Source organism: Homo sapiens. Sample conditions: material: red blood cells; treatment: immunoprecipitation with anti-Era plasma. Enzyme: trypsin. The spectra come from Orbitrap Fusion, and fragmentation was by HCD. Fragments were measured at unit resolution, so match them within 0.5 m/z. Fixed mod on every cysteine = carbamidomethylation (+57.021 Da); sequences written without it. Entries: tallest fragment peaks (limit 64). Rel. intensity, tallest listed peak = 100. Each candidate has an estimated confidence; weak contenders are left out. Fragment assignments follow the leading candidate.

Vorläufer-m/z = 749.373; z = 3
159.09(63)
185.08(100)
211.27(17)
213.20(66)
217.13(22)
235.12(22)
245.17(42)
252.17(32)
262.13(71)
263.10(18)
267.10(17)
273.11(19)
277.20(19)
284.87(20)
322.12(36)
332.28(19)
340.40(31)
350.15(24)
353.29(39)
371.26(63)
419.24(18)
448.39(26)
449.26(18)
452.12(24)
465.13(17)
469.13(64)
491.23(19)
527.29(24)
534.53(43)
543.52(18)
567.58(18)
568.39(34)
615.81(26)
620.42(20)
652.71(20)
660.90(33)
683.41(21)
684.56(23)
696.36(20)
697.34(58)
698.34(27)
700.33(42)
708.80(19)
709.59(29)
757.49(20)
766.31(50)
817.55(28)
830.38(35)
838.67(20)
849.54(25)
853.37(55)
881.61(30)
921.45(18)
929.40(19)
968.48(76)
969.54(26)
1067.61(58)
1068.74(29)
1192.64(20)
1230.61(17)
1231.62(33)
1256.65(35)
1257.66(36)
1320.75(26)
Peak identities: 332.28 (y3), 469.13 (y4), 235.12 (y4(2+)), 568.39 (y5), 284.87 (y5(2+)), 697.34 (y6), 853.37 (y8), 968.48 (y9), 1067.61 (y10), 534.53 (y10(2+)), 1230.61 (y11), 615.81 (y11(2+)), 708.80 (y12(2+)), 213.20 (b2), 830.38 (b7), 452.12 (y4-NH3), 185.08 (a2), 766.31 (y13(2+) or b13-H2O(2+)), 159.09 (imm. W), 969.54 (y9 M+1), 1068.74 (y10 M+1)
Proposed sequence: DPEVKFNWYVDGVEVHNAK
Estimated confidence: 90%
Could also be: -
PTMs: none
Chemical formula: C103H148N26O31
Theoretical neutral mass: 2245.0804 Da
Bond coverage: 10 of 18
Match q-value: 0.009
Precursor neutral mass: 2245.097 Da
Peptide ends: one end was not made by the enzyme
Residues whose order the peaks leave open: D1-P2, E3-N7, G12-V13, N17-K19